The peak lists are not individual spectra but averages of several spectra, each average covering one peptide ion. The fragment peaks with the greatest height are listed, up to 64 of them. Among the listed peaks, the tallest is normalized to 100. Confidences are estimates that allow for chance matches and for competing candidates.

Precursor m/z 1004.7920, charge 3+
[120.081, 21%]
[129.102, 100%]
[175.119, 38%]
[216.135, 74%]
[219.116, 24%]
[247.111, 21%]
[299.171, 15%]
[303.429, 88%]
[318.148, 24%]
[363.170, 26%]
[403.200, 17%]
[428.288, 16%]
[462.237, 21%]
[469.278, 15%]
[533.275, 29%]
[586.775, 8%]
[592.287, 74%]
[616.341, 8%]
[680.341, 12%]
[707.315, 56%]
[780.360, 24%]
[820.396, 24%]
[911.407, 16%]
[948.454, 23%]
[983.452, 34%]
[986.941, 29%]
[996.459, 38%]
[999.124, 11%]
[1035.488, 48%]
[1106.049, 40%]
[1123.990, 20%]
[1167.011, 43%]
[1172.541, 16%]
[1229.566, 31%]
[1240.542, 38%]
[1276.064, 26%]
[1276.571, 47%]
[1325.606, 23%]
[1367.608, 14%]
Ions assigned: Imm-F (120.08), y1 (175.12), b2 (216.14), internal AF (219.12), internal M[Oxidation]V (247.11), b3-CH4SO (299.17), internal M[Oxidation]VA (318.15), b3 (363.17), b4 (462.24), b5-CH4SO (469.28), b5 (533.28), y10(2+) (586.78), y5 (592.29), b6-CH4SO (616.34), b6 (680.34), y6 (707.32), y14(2+) (780.36), y7 (820.40), y16(2+) (911.41), y8 (948.45), prec-CH4SO(3+) (983.45), prec-NH3(3+) (999.12), y9 (1035.49), y20(2+) (1167.01), y10 (1172.54), y11 (1229.57), y21(2+) (1240.54), y22(2+) (1276.06), y22(2+) iso1 (1276.57), y23(2+) (1325.61)
Peptide call: SKM[Oxidation]VAFSNYFFDTTQGHSQIN[Deamidated]GC[Carbamidomethyl]TVR (confident, 99%)
Chemical formula: C130H194N36O43S2; Calculated monoisotopic mass: 3011.3542 Da; Cleavages seen: 15 of 25; From protein: Tryptophanase (tnaA, P0A853); Species: Escherichia coli; Stretches of unproven order: S1-K2, S7-F10, F11-D12, T13-Q15, G22-V25

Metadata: The sample material stems from Escherichia coli. The method of fragmentation was HCD.